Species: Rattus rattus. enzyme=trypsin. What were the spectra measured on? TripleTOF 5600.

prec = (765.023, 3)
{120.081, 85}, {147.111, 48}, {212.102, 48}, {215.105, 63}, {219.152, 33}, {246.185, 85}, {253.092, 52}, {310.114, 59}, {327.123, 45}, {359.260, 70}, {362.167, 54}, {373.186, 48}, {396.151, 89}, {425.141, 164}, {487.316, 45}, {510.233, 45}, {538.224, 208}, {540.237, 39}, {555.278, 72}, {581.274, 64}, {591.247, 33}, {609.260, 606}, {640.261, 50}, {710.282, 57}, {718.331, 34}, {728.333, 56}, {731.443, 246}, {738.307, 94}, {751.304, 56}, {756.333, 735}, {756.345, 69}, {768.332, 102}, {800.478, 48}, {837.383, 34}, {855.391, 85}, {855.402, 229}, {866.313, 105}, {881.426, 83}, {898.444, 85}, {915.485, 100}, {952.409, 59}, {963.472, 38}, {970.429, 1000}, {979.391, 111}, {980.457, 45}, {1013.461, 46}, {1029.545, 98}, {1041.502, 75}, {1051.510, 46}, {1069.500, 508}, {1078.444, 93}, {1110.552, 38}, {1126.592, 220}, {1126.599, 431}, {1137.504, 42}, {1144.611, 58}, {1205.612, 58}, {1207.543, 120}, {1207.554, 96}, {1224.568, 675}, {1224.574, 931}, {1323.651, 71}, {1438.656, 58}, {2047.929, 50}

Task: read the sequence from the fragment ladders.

The precursor at m/z 765.023, charge 3+, has a neutral mass of 2292.047 Da.

y series (read from the C-terminus; start 19.018, water plus a proton):
y1 147.111: +128.093 = K
y2 246.185: +99.074 = V
y3 359.260: +113.075 = L/I
y4 487.316: +128.056 = Q
y6 731.443: +244.127 = a gap consistent with F + P, or L/I + M
y7 898.444: +167.001 = S(+79.97)
y8 1013.461: +115.017 = D
y10 1224.568: +211.107 = a gap consistent with N + P
y11 1323.651: +99.083 = V
Mass difference, last y ion to MH+: 969.40 = a gap, not read here

The b-ion series, read from the N-terminus, with a start of 1.007 (one proton):
b2 253.092: +252.085 = a gap consistent with D + H
b3 310.114: +57.022 = G
b4 425.141: +115.027 = D
b5 538.224: +113.083 = L/I
b6 609.260: +71.036 = A
b7 756.333: +147.073 = F
b8 855.402: +99.069 = V
b9 970.429: +115.027 = D
b10 1069.500: +99.071 = V

That gives <252.085>GDLAFVDV<211.107>DS[Phospho]<244.127>QLVK; these steps do not settle the rest. L is written for L/I.

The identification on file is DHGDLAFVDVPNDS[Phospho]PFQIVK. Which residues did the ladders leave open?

Gap 252.085 -> DH (252.086)
Gap 211.107 -> PN (211.096)
Gap 244.127 -> PF (244.121)
The peptide's calculated mass is 2292.046 Da.

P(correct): 0.99
Fragment assignments: 120.081 imm(F), 147.111 y1, 212.102 internal PN, 246.185 y2, 253.092 b2, 310.114 b3, 359.260 y3, 373.186 internal PFQ, 425.141 b4, 487.316 y4, 510.233 a5, 538.224 b5, 591.247 b6-H2O, 609.260 b6, 728.333 a7, 731.443 y6, 738.307 b7-H2O, 756.333 b7, 800.478 y7-H3PO4, 837.383 b8-H2O, 855.402 b8, 881.426 y7-NH3, 898.444 y7, 915.485 y8-H3PO4, 952.409 b9-H2O, 970.429 b9, 1013.461 y8, 1029.545 y9-H3PO4, 1041.502 a10, 1069.500 b10, 1126.592 y10-H3PO4, 1207.543 y10-NH3, 1224.568 y10, 1323.651 y11, 1438.656 y12